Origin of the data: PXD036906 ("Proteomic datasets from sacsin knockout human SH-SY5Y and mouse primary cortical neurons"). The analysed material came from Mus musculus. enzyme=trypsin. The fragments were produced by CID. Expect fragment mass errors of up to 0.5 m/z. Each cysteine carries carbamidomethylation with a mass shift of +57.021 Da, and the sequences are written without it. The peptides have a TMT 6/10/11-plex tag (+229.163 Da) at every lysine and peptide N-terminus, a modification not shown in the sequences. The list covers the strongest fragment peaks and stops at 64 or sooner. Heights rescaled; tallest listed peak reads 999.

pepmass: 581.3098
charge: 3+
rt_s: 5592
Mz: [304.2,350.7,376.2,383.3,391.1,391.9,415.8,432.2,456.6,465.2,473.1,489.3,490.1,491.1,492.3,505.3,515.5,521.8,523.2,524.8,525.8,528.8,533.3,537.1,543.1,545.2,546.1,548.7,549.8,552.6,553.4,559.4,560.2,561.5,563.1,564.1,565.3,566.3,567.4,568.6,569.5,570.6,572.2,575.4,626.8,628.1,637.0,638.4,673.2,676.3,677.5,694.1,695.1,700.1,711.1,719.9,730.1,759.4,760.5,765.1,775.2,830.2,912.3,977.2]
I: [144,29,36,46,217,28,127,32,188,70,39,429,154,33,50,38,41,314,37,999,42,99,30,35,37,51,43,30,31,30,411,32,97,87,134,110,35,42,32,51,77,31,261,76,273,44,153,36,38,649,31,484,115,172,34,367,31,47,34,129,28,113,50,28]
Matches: {"VLEGMAFAGFVSER": "firm, 99%"}
Modified residues: only the fixed ones
Calculated monoisotopic mass: 1740.9072 Da
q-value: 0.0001
Species: Mus musculus
Precursor neutral mass: 1740.908 Da
Matched peaks:
304.2: y2
391.1: y3
415.8: b6++
456.6: y8++
489.3: b7++
524.8: b8++
553.4: b9++
626.8: b10++
628.1: b4
637.0: y5
676.3: b11++
694.1: y6
695.1: y6 isotope
719.9: b12++
759.4: b5
765.1: y7
830.2: b6
912.3: y8
977.2: b7